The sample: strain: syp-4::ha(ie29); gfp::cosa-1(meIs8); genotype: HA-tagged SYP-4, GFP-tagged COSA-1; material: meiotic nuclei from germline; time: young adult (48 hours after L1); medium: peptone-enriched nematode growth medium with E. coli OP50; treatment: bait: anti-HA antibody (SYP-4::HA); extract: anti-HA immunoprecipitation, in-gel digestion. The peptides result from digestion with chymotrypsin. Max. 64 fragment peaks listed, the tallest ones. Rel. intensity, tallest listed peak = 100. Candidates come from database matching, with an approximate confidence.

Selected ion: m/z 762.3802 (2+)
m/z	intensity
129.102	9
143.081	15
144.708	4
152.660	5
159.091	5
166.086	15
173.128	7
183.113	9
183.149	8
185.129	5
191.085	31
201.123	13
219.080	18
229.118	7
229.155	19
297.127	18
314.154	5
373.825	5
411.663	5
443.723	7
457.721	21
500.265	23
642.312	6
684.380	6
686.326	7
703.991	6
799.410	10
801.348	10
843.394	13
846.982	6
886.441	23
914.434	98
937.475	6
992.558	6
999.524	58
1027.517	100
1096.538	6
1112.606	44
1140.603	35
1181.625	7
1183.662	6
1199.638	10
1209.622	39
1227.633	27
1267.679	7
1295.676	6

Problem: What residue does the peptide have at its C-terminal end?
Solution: Phenylalanine, i.e. F.

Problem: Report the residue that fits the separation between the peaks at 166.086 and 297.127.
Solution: The gap comes to 131.041. The residue that fits is methionine (M), residue mass 131.040.

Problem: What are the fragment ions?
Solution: y1 (166.086), int AI (185.129), int SM-CO (191.085), a2 (201.123), int SM (219.080), b2 (229.118), y2 (297.127), b9++ (457.721), b8 (843.394), a9 (886.441), b9 (914.434), a10 (999.524), b10 (1027.517), a11 (1112.606), b11 (1140.603), a12 (1199.638), b12-H2O (1209.622), b12 (1227.633)

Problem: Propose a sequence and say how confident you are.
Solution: LDDGARSQAIISMF
Certainty: almost certain

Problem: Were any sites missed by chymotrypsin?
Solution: 1: after L1.

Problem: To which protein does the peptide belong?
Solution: Mitochondrial Ribosomal Protein, Small (mrps-30, O61818), residues 395 to 408.

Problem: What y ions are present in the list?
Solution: y1 and y2.